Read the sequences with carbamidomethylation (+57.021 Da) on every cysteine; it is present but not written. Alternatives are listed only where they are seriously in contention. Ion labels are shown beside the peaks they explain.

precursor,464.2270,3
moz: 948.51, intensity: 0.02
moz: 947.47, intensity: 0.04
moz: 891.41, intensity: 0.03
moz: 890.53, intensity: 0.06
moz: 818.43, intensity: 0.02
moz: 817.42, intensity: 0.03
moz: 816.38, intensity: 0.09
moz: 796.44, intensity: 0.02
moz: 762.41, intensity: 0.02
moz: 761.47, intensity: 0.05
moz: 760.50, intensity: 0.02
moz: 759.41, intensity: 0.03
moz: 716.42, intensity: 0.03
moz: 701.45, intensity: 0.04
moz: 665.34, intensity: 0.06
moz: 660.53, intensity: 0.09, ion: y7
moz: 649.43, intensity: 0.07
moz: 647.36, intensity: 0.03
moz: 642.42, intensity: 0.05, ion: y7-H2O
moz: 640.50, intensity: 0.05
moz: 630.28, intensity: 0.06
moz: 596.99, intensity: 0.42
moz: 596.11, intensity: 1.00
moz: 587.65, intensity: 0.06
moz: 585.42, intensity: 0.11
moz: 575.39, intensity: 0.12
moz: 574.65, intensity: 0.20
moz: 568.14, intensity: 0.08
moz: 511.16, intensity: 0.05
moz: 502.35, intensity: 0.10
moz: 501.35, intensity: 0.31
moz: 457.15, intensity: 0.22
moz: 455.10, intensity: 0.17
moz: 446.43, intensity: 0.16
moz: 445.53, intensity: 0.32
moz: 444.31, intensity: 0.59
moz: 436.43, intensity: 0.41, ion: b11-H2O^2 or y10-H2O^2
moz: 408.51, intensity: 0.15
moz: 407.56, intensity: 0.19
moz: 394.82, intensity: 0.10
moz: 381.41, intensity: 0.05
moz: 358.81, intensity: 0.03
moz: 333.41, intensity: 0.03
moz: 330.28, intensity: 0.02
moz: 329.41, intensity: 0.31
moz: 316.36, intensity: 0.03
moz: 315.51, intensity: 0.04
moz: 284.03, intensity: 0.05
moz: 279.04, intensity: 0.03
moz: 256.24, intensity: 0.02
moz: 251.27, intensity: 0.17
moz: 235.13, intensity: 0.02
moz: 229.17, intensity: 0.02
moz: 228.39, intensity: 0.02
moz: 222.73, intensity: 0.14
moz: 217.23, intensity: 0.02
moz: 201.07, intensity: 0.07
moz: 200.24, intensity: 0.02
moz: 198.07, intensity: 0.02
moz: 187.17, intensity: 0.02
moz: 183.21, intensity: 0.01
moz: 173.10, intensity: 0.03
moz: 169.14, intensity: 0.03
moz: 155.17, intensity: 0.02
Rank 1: SGGQDGAASSAGAAKR (confidence 50%); alternatively other (confidence 50%)

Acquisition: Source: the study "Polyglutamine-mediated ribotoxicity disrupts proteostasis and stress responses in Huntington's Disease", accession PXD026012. Species listed for the study: Homo sapiens and Mus musculus. Recorded for this sample: method: CID, ion trap MS/MS peak list (MaxQuant). The proteins were cleaved with trypsin. Fragments were measured at unit resolution, so match them within 0.5 m/z.